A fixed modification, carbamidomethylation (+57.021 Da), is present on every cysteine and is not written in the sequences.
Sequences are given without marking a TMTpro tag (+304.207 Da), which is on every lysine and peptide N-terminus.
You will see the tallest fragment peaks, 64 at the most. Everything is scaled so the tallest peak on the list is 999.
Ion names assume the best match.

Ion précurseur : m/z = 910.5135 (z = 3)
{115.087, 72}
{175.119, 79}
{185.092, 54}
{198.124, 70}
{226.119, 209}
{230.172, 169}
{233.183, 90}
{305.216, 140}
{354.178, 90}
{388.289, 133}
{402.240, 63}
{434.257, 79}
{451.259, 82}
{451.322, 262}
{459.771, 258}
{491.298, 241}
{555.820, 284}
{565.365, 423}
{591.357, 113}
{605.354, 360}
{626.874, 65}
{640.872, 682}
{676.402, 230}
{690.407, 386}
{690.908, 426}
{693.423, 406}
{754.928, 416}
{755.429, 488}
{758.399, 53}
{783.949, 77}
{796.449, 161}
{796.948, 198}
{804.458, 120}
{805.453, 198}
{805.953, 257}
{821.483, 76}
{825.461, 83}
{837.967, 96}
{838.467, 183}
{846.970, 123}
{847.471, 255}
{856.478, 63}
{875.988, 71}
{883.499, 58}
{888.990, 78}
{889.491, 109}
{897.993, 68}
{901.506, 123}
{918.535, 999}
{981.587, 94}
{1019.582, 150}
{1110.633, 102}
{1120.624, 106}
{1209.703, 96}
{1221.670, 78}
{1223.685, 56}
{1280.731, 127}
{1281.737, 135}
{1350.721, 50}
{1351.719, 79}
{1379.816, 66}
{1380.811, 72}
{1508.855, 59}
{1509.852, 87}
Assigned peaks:
| m/z | ion |
|---|---|
| 918.535 | y5 |
| 640.872 | b6 2+ |
| 755.429 | b8 2+ isotope |
| 690.908 | b7 2+ isotope |
| 565.365 | y2 |
| 754.928 | b8 2+ |
| 693.423 | y3 |
| 690.407 | b7 2+ |
| 605.354 | b5 2+ |
| 555.820 | b4 2+ |
| 451.322 | y1 |
| 459.771 | y5 2+ |
| 805.953 | b9 2+ isotope |
| 491.298 | b3 2+ |
| 676.402 | y3-NH3 |
| 226.119 | int. PQ |
| 805.453 | b9 2+ |
| 796.948 | b9-H2O 2+ isotope |
| 796.449 | b9-H2O 2+ |
| 1019.582 | y6 |
| 305.216 | intact tag |
| 1281.737 | b6 isotope |
| 1280.731 | b6 |
| 846.970 | b10-H2O 2+ |
| 901.506 | y5-NH3 |
| 804.458 | y4-NH3 |
| 1120.624 | y7 |
| 1110.633 | b4 |
| 1209.703 | b5 |
| 981.587 | b3 |
| 354.178 | int. PQQ |
| 1509.852 | b8 isotope |
| 451.259 | y5-NH3 2+ |
| 1351.719 | y9 isotope |
| 434.257 | b1 |
| 1221.670 | y8 |
| 821.483 | y4 |
| 1380.811 | b7 isotope |
| 198.124 | int. PQ-CO |
| 897.993 | b11-NH3 2+ |
| 1379.816 | b7 |
| 1508.855 | b8 |
| 1350.721 | y9 |
Best candidate: EKDEVAVETTTPQQNK
Posterior probability: 99%
Formula: C99[13C]21H200N24[15N]6O40
Precursor error: +4.5 ppm
Intensity explained: 82%
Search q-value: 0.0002
Protein's organism: Homo sapiens
Order not fixed by the main ion series: K2-D3

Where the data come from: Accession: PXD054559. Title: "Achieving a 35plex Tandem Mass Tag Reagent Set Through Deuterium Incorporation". Sample source (organism): Homo sapiens. The sample: material: cells. Proteolytic enzyme: trypsin. Dissociation method: HCD.